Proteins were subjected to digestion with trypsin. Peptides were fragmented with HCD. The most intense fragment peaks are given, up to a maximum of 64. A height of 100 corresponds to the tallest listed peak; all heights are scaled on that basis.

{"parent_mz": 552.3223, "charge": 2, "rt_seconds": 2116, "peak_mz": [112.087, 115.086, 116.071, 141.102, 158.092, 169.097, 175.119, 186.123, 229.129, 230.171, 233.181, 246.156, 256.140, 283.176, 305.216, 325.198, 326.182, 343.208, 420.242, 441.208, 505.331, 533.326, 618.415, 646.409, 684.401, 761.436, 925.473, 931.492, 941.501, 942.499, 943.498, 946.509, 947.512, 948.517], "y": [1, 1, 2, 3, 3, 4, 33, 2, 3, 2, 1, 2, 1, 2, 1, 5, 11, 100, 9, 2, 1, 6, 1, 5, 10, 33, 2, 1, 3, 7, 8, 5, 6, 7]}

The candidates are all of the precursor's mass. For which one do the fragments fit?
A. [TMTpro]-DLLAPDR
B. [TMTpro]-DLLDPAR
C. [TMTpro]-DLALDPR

Selected: B, [TMTpro]-DLLDPAR. b and y ions with a match: 5 for A, 8 for B and 4 for C.

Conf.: 99%
Fragment matches: {"y3": 343.208, "y1": 175.119, "b4": 761.436, "y3-17": 326.182, "y6": 684.401, "b1": 420.242, "b2": 533.326, "y3-18": 325.198, "b3": 646.409, "int PA": 169.097, "y1-17": 158.092, "y2-17": 229.129, "int PA-28": 141.102, "y4-17": 441.208, "y2": 246.156, "a2": 505.331, "immonium R-17": 112.087, "a3": 618.415, "whole tag": 305.216}